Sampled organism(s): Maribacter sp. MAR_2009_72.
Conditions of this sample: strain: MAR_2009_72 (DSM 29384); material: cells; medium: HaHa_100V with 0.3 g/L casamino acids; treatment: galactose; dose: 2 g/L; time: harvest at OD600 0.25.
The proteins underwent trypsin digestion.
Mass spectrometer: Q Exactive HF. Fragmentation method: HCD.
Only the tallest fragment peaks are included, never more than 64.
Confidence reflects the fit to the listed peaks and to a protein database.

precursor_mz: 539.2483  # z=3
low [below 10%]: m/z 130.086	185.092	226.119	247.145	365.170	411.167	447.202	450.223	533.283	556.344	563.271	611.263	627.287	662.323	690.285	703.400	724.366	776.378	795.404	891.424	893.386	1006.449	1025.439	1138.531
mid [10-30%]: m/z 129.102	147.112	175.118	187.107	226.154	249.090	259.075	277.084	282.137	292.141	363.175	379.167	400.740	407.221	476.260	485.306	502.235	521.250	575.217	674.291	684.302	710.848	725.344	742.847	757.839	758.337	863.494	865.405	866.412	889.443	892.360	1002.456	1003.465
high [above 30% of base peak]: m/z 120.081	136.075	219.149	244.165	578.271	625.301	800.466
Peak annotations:
147.112: y1 +K
244.165: y2 +P
407.221: y3 +Y
625.301: y5 +SM
724.366: y6 +V
795.404: y7 +A
521.250: y9²⁺ +VM(ox)
742.847: y13²⁺
575.217: b5
674.291: b6 +V
411.167: b7²⁺ +M(ox)
892.360: b8 +A
129.102: y1-H2O
130.086: y1-NH3
226.154: y2-H2O
1138.531: y10-H2O
710.848: y13-CH4SO²⁺
136.075: immonium Y
Candidates:
* MGDRDVM(ox)AVSMYPK: near certain, 99%
PTMs: oxidation on M7; Chemical formula: C67H110N18O22S3; Error: +1.6 ppm; Share of listed intensity explained: 29%; Bonds covered: 9 of 13; Observed mass: 1614.723 Da